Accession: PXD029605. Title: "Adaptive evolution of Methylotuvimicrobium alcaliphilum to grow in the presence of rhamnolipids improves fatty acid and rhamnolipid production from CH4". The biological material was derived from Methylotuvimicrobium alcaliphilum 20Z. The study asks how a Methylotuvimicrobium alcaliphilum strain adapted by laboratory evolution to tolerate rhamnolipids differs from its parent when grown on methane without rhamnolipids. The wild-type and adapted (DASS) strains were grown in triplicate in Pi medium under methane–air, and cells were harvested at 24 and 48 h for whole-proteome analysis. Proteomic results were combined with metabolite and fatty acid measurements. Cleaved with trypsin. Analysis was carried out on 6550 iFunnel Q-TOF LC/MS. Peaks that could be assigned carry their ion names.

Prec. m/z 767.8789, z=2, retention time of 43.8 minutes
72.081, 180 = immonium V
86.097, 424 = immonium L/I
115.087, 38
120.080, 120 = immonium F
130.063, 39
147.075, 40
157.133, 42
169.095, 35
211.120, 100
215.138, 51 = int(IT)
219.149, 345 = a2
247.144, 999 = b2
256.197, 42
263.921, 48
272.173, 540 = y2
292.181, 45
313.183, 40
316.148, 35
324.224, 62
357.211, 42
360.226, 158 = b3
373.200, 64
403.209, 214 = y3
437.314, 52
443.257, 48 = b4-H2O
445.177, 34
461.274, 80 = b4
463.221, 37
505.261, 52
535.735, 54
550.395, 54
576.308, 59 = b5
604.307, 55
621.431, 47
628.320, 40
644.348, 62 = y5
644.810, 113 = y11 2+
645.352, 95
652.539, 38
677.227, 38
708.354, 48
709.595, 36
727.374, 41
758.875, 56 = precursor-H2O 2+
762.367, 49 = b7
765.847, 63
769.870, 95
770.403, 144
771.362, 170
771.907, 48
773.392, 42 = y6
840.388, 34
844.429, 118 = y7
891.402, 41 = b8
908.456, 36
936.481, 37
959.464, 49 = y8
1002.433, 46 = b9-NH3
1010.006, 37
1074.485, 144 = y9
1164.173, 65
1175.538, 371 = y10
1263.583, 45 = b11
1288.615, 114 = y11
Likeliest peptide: VFITDDAEQLMPR
P(correct): 99%
Other candidates: none
Elemental formula: C67H107N17O22S
Calculated monoisotopic mass: 1533.7497 Da
Bond coverage: 9 of 12
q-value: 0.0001
Protein: Chaperone protein HtpG (htpG, G4SUC0)
Location: 315-327
Taxon: Methylotuvimicrobium alcaliphilum
Residues whose order the peaks leave open: V1-F2, Q9-L10, P12-R13